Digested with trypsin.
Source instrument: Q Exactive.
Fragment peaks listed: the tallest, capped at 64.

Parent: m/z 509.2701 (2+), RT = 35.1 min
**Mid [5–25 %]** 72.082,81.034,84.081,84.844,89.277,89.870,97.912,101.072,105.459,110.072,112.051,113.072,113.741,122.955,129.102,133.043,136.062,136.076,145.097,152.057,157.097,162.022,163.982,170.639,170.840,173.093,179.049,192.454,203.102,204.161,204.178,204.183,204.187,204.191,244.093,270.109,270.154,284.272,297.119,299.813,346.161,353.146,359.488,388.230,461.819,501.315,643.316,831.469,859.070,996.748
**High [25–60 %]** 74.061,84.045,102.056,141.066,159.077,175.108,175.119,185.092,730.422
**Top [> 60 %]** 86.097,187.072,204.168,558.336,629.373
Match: GETTAGINVR
Match probability: 99%
Modified residues: none | Calculated mass: 1016.5251 Da | Mass error: +0.6 ppm | Matched intensity: 58% | Bond coverage: 7 of 9 | Neutral mass: 1016.526 Da
Explained peaks: y5 at 558.336, y6 at 629.373, Imm-L/I at 86.097, b2 at 187.072, a2 at 159.077, internal-TT-H2O at 185.092, y7 at 730.422, y1 at 175.119, Imm-E-H2O at 84.045, internal-TT-CO at 175.108, Imm-T at 74.061, Imm-E at 102.056, y8 at 831.469, y3 at 388.230, Imm-V at 72.082, y4 at 501.315, internal-TA-CO at 145.097, internal-TA at 173.093, internal-TT at 203.102, b3-H2O at 270.109